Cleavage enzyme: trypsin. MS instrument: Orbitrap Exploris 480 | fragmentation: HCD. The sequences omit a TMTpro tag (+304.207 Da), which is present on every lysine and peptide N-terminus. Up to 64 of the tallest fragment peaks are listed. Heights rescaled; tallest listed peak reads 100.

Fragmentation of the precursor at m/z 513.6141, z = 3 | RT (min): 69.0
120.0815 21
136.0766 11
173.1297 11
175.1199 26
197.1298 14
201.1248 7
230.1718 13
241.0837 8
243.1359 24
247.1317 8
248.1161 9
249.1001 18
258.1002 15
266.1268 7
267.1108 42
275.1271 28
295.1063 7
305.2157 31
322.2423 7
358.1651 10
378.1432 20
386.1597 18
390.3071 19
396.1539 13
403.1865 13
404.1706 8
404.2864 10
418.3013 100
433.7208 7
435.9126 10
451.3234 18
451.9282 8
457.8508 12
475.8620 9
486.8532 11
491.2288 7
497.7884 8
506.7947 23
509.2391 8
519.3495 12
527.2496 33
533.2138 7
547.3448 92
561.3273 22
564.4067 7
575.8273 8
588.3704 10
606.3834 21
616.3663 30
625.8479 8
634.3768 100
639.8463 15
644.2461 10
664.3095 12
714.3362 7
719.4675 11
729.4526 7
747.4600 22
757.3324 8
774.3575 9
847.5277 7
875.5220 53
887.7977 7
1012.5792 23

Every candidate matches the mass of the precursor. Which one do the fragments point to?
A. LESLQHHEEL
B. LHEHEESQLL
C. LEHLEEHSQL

A
Matched b and y ions: 10 for A, 1 for B and 2 for C.

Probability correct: 99%
Peak identities: 173.1297 SL-28 internal | 201.1248 SL internal | 243.1359 y2-18 | 247.1317 HH-28 internal | 249.1001 HE-18 internal | 266.1268 QH internal | 267.1108 HE internal | 275.1271 HH internal | 305.2157 whole tag | 378.1432 HEE-18 internal | 386.1597 HHE-18 internal | 390.3071 a1 | 396.1539 HEE internal | 403.1865 QHH internal | 404.1706 HHE internal | 418.3013 b1 | 497.7884 b6-18^2 | 506.7947 b6^2 | 509.2391 y4-18 | 519.3495 a2 | 527.2496 y4 | 533.2138 HHEE internal | 547.3448 b2 | 606.3834 a3 | 616.3663 b3-18 | 634.3768 b3 | 639.8463 b8^2 | 664.3095 y5 | 719.4675 a4 | 729.4526 b4-18 | 747.4600 b4 | 774.3575 y6-18 | 847.5277 a5 | 875.5220 b5 | 1012.5792 b6